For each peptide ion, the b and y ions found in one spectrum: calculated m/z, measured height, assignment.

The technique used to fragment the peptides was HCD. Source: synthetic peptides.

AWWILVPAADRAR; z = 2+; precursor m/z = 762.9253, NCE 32
moz 175.1190 | abundance 68 | id y(1);
moz 246.1561 | abundance 15 | id y(2);
moz 258.1237 | abundance 54 | id b(2);
moz 378.7092 | abundance 31 | id y(7)^2;
moz 402.2572 | abundance 34 | id y(3);
moz 428.2434 | abundance 19 | id y(8)^2;
moz 444.2030 | abundance 100 | id b(3);
moz 541.3275 | abundance 16 | id y(10)^2;
moz 557.2871 | abundance 48 | id b(4);
moz 634.3671 | abundance 32 | id y(11)^2;
moz 670.3712 | abundance 15 | id b(5);
moz 727.4068 | abundance 17 | id y(12)^2;
moz 756.4111 | abundance 93 | id y(7);
moz 855.4796 | abundance 38 | id y(8);
moz 968.5636 | abundance 38 | id y(9);
moz 1081.6477 | abundance 21 | id y(10)

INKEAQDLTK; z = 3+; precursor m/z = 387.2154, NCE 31
moz 147.1128 | abundance 63 | id y(1);
moz 228.1343 | abundance 7 | id b(2);
moz 243.1396 | abundance 23 | id b(4)^2;
moz 248.1605 | abundance 66 | id y(2);
moz 361.2445 | abundance 39 | id y(3);
moz 466.7560 | abundance 35 | id y(8)^2;
moz 476.2715 | abundance 37 | id y(4);
moz 485.2718 | abundance 8 | id b(4);
moz 523.7775 | abundance 38 | id y(9)^2;
moz 556.3090 | abundance 4 | id b(5);
moz 604.3301 | abundance 15 | id y(5);
moz 675.3672 | abundance 100 | id y(6);
moz 799.3945 | abundance 9 | id b(7);
moz 804.4098 | abundance 77 | id y(7)

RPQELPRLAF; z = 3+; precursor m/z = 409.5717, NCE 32
moz 166.0863 | abundance 16 | id y(1);
moz 191.6135 | abundance 4 | id b(3)^2;
moz 254.1611 | abundance 34 | id b(2);
moz 256.1348 | abundance 1 | id b(4)^2;
moz 302.1843 | abundance 4 | id y(5)^2;
moz 312.6768 | abundance 1 | id b(5)^2;
moz 361.2032 | abundance 1 | id b(6)^2;
moz 382.2197 | abundance 19 | id b(3);
moz 439.2538 | abundance 18 | id b(7)^2;
moz 487.2769 | abundance 1 | id y(8)^2;
moz 495.7958 | abundance 6 | id b(8)^2;
moz 506.3085 | abundance 4 | id y(4);
moz 511.2623 | abundance 79 | id b(4);
moz 531.3143 | abundance 8 | id b(9)^2;
moz 603.3613 | abundance 100 | id y(5);
moz 624.3464 | abundance 5 | id b(5);
moz 716.4454 | abundance 3 | id y(6);
moz 845.4880 | abundance 1 | id y(7)

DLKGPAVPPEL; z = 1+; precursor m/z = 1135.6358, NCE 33
moz 229.1183 | abundance 1 | id b(2);
moz 357.2133 | abundance 3 | id b(3);
moz 358.1973 | abundance 12 | id y(3);
moz 414.2347 | abundance 5 | id b(4);
moz 455.2500 | abundance 100 | id y(4);
moz 511.2875 | abundance 1 | id b(5);
moz 554.3184 | abundance 3 | id y(5);
moz 582.3246 | abundance 6 | id b(6);
moz 681.3930 | abundance 34 | id b(7);
moz 722.4083 | abundance 2 | id y(7);
moz 778.4457 | abundance 2 | id b(8);
moz 779.4298 | abundance 1 | id y(8);
moz 907.5247 | abundance 1 | id y(9)

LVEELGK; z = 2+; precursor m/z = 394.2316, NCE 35
moz 147.1128 | abundance 37 | id y(1);
moz 204.1343 | abundance 90 | id y(2);
moz 213.1598 | abundance 32 | id b(2);
moz 317.2183 | abundance 89 | id y(3);
moz 342.2024 | abundance 3 | id b(3);
moz 446.2609 | abundance 28 | id y(4);
moz 471.2449 | abundance 3 | id b(4);
moz 575.3035 | abundance 100 | id y(5);
moz 674.3719 | abundance 59 | id y(6)

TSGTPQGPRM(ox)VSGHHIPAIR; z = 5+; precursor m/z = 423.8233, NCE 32
moz 175.1190 | abundance 15 | id y(1);
moz 189.0870 | abundance 12 | id b(2);
moz 228.6501 | abundance 11 | id y(4)^2;
moz 246.1084 | abundance 5 | id b(3);
moz 288.2030 | abundance 4 | id y(2);
moz 347.1561 | abundance 9 | id b(4);
moz 353.7216 | abundance 8 | id y(6)^2;
moz 359.2401 | abundance 12 | id y(3);
moz 422.2510 | abundance 3 | id y(7)^2;
moz 450.7617 | abundance 1 | id y(8)^2;
moz 456.2929 | abundance 100 | id y(4);
moz 494.2778 | abundance 10 | id y(9)^2;
moz 496.2735 | abundance 3 | id y(13)^3;
moz 515.2806 | abundance 8 | id y(14)^3;
moz 557.9669 | abundance 3 | id y(15)^3;
moz 590.3177 | abundance 7 | id y(16)^3;
moz 706.4359 | abundance 14 | id y(6)

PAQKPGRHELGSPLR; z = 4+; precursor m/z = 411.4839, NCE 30
moz 169.0972 | abundance 12 | id b(2);
moz 175.1190 | abundance 29 | id y(1);
moz 193.1315 | abundance 30 | id y(3)^2;
moz 288.2030 | abundance 15 | id y(2);
moz 297.1557 | abundance 10 | id b(3);
moz 334.5140 | abundance 27 | id b(9)^3;
moz 372.2087 | abundance 13 | id b(10)^3;
moz 385.2558 | abundance 50 | id y(3);
moz 391.2159 | abundance 19 | id b(11)^3;
moz 406.8949 | abundance 9 | id y(11)^3;
moz 420.2266 | abundance 11 | id b(12)^3;
moz 472.2878 | abundance 16 | id y(4);
moz 501.2674 | abundance 11 | id b(9)^2;
moz 515.9584 | abundance 21 | id y(14)^3;
moz 529.3093 | abundance 61 | id y(5);
moz 561.3123 | abundance 9 | id y(10)^2;
moz 609.8387 | abundance 100 | id y(11)^2;
moz 673.8862 | abundance 19 | id y(12)^2

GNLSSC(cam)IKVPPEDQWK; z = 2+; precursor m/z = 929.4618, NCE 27
moz 147.1128 | abundance 8 | id y(1);
moz 172.0717 | abundance 4 | id b(2);
moz 333.1921 | abundance 5 | id y(2);
moz 461.2507 | abundance 5 | id y(3);
moz 576.2776 | abundance 5 | id y(4);
moz 619.2504 | abundance 3 | id b(6);
moz 732.3345 | abundance 5 | id b(7);
moz 743.8716 | abundance 3 | id y(12)^2;
moz 787.3876 | abundance 5 | id y(13)^2;
moz 802.3730 | abundance 7 | id y(6);
moz 843.9296 | abundance 3 | id y(14)^2;
moz 856.4091 | abundance 3 | id b(15)^2;
moz 860.4294 | abundance 4 | id b(8);
moz 899.4258 | abundance 100 | id y(7);
moz 900.9511 | abundance 5 | id y(15)^2;
moz 959.4979 | abundance 65 | id b(9);
moz 998.4942 | abundance 12 | id y(8);
moz 1126.5891 | abundance 12 | id y(9);
moz 1239.6732 | abundance 5 | id y(10);
moz 1397.6730 | abundance 7 | id b(13);
moz 1399.7039 | abundance 3 | id y(11);
moz 1486.7358 | abundance 3 | id y(12);
moz 1525.7316 | abundance 6 | id b(14)

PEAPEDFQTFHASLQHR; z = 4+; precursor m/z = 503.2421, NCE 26
moz 156.5926 | abundance 1 | id y(2)^2;
moz 175.1190 | abundance 4 | id y(1);
moz 220.6219 | abundance 1 | id y(3)^2;
moz 227.1026 | abundance 16 | id b(2);
moz 298.1397 | abundance 28 | id b(3);
moz 312.1779 | abundance 8 | id y(2);
moz 320.6799 | abundance 1 | id y(5)^2;
moz 332.5105 | abundance 1 | id y(8)^3;
moz 356.1985 | abundance 2 | id y(6)^2;
moz 366.1931 | abundance 3 | id y(9)^3;
moz 395.1925 | abundance 8 | id b(4);
moz 408.8793 | abundance 5 | id y(10)^3;
moz 424.7279 | abundance 21 | id y(7)^2;
moz 440.2365 | abundance 8 | id y(3);
moz 457.9021 | abundance 21 | id y(11)^3;
moz 496.2444 | abundance 5 | id y(12)^3;
moz 498.2621 | abundance 25 | id y(8)^2;
moz 524.2351 | abundance 22 | id b(5);
moz 548.7859 | abundance 100 | id y(9)^2;
moz 553.3205 | abundance 3 | id y(4);
moz 571.6095 | abundance 39 | id y(14)^3;
moz 595.2885 | abundance 28 | id y(15)^3;
moz 612.8152 | abundance 69 | id y(10)^2;
moz 639.2620 | abundance 91 | id b(6);
moz 640.3525 | abundance 7 | id y(5);
moz 685.8042 | abundance 1 | id b(12)^2;
moz 686.3495 | abundance 30 | id y(11)^2;
moz 711.3896 | abundance 12 | id y(6);
moz 729.3203 | abundance 5 | id b(13)^2;
moz 743.8629 | abundance 24 | id y(12)^2;
moz 786.3304 | abundance 11 | id b(7);
moz 808.3842 | abundance 5 | id y(13)^2;
moz 848.4485 | abundance 5 | id y(7);
moz 856.9106 | abundance 3 | id y(14)^2;
moz 914.3890 | abundance 2 | id b(8);
moz 995.5170 | abundance 1 | id y(8)

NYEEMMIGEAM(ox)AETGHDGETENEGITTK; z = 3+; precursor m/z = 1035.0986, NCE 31
moz 147.1128 | abundance 22 | id y(1);
moz 248.1605 | abundance 17 | id y(2);
moz 278.1135 | abundance 69 | id b(2);
moz 349.2082 | abundance 78 | id y(3);
moz 407.1561 | abundance 75 | id b(3);
moz 519.3137 | abundance 34 | id y(5);
moz 536.1987 | abundance 66 | id b(4);
moz 667.2392 | abundance 30 | id b(5);
moz 762.3992 | abundance 20 | id y(7);
moz 798.2797 | abundance 16 | id b(6);
moz 894.8978 | abundance 13 | id y(17)^2;
moz 968.4155 | abundance 19 | id y(18)^2;
moz 992.4895 | abundance 21 | id y(9);
moz 1003.9340 | abundance 16 | id y(19)^2;
moz 1096.9661 | abundance 100 | id y(21)^2;
moz 1121.5321 | abundance 25 | id y(10);
moz 1153.5081 | abundance 43 | id y(22)^2;
moz 1178.5536 | abundance 53 | id y(11);
moz 1219.0283 | abundance 20 | id y(23)^2;
moz 1293.5804 | abundance 26 | id y(12);
moz 1430.6394 | abundance 15 | id y(13);
moz 1487.6609 | abundance 28 | id y(14);
moz 1588.7085 | abundance 25 | id y(15);
moz 1717.7511 | abundance 18 | id y(16);
moz 1788.7882 | abundance 11 | id y(17)